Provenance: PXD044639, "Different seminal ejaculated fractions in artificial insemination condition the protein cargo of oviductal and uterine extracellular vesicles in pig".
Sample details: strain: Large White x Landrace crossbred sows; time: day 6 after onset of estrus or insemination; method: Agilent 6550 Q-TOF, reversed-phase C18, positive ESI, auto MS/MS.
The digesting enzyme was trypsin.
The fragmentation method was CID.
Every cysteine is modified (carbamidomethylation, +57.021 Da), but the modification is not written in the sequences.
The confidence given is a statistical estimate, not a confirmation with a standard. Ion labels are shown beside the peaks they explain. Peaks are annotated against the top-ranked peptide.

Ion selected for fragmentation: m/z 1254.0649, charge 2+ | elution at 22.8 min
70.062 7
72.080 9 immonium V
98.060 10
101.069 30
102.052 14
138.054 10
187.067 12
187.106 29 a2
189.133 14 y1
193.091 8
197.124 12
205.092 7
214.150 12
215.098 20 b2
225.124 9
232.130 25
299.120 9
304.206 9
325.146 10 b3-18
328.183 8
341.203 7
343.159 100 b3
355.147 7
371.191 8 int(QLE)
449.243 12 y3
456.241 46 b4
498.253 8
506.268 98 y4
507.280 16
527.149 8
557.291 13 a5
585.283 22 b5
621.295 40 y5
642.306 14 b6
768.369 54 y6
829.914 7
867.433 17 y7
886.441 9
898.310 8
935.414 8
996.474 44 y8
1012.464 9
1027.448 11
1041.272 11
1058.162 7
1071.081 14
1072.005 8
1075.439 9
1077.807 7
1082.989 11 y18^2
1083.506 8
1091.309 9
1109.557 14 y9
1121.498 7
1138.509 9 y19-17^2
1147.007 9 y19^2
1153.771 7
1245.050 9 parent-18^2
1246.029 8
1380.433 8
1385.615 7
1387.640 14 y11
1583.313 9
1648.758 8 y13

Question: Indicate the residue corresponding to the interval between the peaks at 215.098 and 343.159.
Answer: Observed 128.061, residue mass 128.059, matched to glutamine (Q).

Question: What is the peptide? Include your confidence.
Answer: DVQLEGGCNFDYIEVFDGPYR(+14.02)
Estimated confidence: highly likely, 90%

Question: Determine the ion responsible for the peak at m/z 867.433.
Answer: The peak at m/z 867.433 is y7: the last 7 residues (VFDGPYR), charge 1+.

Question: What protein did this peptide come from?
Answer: Scavenger receptor cysteine-rich domain-containing protein DMBT1 (A0A8D0MEG9), residues 781 to 801 (not unique: other genes encoding it, 8).

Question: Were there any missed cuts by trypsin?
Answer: None present.

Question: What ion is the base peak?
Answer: The ion at m/z 343.159 is b3, corresponding to the first 3 residues (DVQ), charge 1+.